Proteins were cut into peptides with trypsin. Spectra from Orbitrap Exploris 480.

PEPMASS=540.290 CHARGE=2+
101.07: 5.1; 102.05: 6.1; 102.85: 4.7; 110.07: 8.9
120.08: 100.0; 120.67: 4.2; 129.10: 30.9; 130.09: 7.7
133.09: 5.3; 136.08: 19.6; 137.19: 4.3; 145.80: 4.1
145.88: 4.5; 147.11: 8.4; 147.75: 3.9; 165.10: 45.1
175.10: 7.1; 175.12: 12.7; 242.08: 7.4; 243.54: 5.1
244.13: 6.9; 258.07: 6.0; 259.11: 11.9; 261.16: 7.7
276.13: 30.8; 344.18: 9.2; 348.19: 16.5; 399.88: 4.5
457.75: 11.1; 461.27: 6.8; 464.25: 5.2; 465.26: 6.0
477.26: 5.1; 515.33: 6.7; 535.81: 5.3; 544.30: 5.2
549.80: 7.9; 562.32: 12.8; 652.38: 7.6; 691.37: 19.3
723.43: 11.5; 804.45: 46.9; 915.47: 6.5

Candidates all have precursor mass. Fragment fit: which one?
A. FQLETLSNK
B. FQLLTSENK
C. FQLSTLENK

Answer A: FQLETLSNK. b and y ions matched: 8 for A, 5 for B and 5 for C.

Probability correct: 99%
Interpreted peaks: 101.07 = immonium Q | 102.05 = immonium E | 120.08 = immonium F | 129.10 = y1-H2O | 130.09 = y1-NH3 | 147.11 = y1 | 244.13 = y2-NH3 | 259.11 = b2-NH3 | 261.16 = y2 | 276.13 = b2 | 344.18 = int LET | 348.19 = y3 | 457.75 = y8-H2O²⁺ | 461.27 = y4 | 544.30 = y5-H2O | 562.32 = y5 | 691.37 = y6 | 804.45 = y7 | 915.47 = b8-H2O